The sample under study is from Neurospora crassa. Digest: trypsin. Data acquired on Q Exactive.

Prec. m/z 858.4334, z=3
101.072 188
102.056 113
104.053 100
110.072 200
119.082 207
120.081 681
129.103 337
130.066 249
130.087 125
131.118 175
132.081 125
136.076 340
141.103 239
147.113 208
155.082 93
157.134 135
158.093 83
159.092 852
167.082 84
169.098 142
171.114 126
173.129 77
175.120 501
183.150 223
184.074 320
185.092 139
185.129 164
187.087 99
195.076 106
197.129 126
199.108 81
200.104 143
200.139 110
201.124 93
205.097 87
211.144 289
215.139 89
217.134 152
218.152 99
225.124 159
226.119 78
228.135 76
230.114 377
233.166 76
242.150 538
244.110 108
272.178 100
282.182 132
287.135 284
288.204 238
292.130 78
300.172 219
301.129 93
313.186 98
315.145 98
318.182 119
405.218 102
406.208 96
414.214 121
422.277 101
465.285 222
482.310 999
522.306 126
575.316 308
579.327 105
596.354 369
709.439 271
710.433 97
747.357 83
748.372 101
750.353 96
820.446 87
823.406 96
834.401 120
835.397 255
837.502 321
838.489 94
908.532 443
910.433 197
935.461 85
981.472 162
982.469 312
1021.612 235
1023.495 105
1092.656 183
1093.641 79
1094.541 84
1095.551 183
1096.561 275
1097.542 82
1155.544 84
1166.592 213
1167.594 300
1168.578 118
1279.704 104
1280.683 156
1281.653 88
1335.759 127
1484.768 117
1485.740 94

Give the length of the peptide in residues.
Peptide length = 22 residues.

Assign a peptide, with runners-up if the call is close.
LQYETEC(cam)NTVGWALAQLNPPLR
Conf.: 99%
Alternatives: none close

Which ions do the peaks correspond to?
482.310 y4, 159.092 immonium W, 242.150 b2, 175.120 y1, 908.532 y8, 596.354 y5, 136.076 immonium Y, 837.502 y7, 709.439 y6, 288.204 y2, 1021.612 y9, 465.285 y4-NH3, 101.072 immonium Q, 1092.656 y10, 225.124 b2-NH3, 1335.759 y12, 414.214 int(VGWA), 102.056 immonium E, 579.327 y5-NH3, 405.218 b3, 313.186 int(LAQ), 315.145 int(GWA), 158.093 y1-NH3

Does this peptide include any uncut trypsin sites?
The peptide contains none.